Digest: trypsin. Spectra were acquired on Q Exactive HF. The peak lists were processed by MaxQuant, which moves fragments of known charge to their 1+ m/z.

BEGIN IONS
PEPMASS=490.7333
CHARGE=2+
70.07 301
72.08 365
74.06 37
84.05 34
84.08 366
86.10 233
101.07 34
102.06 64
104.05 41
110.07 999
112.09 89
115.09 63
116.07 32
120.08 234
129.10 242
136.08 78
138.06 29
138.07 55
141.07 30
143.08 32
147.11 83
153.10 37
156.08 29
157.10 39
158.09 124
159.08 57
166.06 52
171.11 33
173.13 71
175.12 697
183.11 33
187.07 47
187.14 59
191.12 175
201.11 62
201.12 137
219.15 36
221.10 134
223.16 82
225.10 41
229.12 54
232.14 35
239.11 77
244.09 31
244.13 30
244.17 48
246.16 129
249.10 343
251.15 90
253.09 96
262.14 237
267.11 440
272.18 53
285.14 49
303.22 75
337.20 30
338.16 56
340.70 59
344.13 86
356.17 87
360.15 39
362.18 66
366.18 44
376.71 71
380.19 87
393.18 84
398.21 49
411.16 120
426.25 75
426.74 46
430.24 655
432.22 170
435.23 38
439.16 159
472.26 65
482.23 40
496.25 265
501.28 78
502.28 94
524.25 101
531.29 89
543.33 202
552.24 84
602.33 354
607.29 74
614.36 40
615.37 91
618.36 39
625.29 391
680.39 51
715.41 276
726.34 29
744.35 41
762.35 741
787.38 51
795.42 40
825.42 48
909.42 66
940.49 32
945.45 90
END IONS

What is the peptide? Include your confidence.
  AFHETGYR	0.99

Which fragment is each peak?
T immonium (74.06), E-H2O immonium (84.05), E immonium (102.06), H immonium (110.07), R-NH3 immonium (112.09), F immonium (120.08), Y immonium (136.08), y1-NH3 (158.09), y1 (175.12), a2 (191.12), b3-H2O (338.16), b3 (356.17), y4 (496.25), y5-H2O (607.29), y5 (625.29), y6-H2O (744.35), y6 (762.35), y7 (909.42)

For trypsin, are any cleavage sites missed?
There are none.

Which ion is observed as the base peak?
m/z 110.07 corresponds to H immonium, i.e. the immonium ion of histidine.

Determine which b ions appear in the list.
b3.

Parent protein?
Chemotaxis protein (SRIMR7_24215, A0ABY3Z641), residues 191 to 198.